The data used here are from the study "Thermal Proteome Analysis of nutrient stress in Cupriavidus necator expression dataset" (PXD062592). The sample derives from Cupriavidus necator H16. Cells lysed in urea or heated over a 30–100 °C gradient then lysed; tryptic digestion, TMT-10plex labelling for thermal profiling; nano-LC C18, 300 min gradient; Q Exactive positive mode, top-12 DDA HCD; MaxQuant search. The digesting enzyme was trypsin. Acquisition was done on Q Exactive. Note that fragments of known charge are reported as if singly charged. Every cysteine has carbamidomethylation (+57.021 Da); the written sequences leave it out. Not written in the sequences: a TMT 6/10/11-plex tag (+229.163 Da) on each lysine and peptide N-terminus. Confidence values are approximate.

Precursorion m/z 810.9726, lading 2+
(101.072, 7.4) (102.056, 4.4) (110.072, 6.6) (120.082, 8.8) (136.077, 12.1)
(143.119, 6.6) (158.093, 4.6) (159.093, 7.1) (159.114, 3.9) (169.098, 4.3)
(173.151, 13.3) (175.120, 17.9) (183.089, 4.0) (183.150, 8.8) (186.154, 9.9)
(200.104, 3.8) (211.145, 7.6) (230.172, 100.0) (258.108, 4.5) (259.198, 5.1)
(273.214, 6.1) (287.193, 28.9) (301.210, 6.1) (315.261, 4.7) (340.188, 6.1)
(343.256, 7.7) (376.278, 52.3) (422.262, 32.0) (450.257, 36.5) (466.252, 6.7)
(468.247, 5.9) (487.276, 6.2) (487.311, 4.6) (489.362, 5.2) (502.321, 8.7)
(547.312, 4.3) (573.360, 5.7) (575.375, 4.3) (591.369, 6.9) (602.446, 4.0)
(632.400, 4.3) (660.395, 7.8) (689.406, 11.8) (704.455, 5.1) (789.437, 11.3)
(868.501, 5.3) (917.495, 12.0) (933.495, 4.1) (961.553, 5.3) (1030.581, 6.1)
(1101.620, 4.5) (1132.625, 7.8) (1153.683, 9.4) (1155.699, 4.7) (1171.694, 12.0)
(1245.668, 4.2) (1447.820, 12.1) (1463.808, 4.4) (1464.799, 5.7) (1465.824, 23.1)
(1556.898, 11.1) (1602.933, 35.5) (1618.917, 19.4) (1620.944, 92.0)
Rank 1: unassigned
Neutral mass: 1619.931 Da